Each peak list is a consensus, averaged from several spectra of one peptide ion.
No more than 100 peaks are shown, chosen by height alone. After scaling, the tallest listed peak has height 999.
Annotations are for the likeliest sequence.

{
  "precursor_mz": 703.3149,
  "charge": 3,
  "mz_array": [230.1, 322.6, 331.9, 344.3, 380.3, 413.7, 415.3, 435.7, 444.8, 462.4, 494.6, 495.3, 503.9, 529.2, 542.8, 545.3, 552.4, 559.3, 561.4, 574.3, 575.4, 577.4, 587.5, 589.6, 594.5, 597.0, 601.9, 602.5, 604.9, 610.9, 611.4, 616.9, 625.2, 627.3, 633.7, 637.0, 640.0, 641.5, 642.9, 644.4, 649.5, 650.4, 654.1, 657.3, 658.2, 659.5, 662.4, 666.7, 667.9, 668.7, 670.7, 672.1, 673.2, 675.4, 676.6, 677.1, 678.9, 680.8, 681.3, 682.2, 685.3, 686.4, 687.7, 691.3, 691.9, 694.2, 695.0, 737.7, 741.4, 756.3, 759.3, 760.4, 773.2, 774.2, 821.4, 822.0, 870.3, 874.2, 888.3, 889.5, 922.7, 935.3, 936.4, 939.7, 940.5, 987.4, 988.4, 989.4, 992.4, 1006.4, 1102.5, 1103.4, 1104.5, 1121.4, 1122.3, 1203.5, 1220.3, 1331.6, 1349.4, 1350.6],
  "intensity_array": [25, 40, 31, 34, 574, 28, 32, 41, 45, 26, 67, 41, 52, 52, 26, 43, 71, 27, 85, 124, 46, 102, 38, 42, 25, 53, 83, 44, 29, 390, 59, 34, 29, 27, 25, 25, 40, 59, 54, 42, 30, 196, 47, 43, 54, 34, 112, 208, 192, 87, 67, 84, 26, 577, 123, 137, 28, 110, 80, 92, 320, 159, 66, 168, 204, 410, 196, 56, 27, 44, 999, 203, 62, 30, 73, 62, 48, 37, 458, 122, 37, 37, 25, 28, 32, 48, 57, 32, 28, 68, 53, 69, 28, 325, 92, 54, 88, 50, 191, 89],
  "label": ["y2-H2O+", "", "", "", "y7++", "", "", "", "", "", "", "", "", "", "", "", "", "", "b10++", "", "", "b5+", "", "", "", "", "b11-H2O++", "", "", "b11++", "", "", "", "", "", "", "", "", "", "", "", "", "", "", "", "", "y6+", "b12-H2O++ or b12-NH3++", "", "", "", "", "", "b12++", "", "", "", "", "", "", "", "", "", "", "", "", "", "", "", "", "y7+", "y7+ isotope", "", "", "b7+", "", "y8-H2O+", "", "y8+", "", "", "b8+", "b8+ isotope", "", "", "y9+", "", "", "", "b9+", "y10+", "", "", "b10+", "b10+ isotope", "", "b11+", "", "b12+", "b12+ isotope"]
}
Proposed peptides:
- QFDSVDENADVEPPESTTK (99%)
Formula: C88H134N22O38
Explained intensity: 48%
Cleavages seen: 8 of 18

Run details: The sample was prepared from Schizosaccharomyces pombe. The technique used to fragment the peptides was CID. Low-resolution MS/MS; allow 0.5 m/z on fragment masses.